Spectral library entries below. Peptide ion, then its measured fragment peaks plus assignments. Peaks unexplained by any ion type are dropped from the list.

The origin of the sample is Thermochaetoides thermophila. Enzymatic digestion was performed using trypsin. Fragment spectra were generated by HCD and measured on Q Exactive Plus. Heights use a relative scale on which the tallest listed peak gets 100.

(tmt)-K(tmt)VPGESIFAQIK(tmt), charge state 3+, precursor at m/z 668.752
120.081 17 immonium F
230.170 54 intact tag
343.751 21 b2++
376.275 100 y1
485.309 27 b5++
489.358 40 y2
528.825 68 b6++
585.367 68 b7++
617.416 38 y3
658.902 64 b8++
663.080 20 p-NH3+++
686.495 18 b2
688.454 58 y4
694.421 44 b9++
758.452 31 b10++
835.524 52 y5
ID confidence: 99%